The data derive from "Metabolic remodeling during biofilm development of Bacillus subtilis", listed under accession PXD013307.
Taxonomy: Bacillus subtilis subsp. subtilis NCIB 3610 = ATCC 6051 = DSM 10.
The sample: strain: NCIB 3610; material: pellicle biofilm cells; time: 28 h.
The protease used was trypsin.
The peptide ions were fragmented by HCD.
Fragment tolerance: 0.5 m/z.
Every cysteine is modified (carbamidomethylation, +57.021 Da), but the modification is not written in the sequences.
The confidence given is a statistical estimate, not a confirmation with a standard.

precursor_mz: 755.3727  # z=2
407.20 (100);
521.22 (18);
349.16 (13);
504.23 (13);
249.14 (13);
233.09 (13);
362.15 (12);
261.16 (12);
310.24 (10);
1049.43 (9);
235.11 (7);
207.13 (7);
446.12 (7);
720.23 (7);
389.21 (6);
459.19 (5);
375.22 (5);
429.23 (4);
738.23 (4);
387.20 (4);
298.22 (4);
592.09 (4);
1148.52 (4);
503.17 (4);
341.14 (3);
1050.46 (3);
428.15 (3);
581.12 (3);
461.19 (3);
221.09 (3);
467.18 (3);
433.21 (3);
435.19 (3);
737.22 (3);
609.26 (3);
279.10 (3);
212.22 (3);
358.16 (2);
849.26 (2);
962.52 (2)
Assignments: 435.19 [y3]; 720.23 [y6]; 849.26 [y7]; 962.52 [y8]; 1049.43 [y9]; 1148.52 [y10]; 249.14 [b2]; 362.15 [b3]; 461.19 [b4]; 221.09 [a2]; 433.21 [a4]; 1050.46 [y9 isotope]
Candidate sequences: {"(pyro)-QHLVSLEGIDEMR": 0.90}
Modified residues: cyclisation to pyroglutamate on the N-terminus
Elemental formula: C64H104N18O22S
Calculated monoisotopic mass: 1508.7293 Da
Matched intensity: 20%
Bond coverage: 7 of 12
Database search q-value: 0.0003
Protein match: Probable xanthine dehydrogenase subunit C (pucC, O32145)
Position in protein: 55-67
Stretches of unproven order: Q1-H2, G8-D10, E11-R13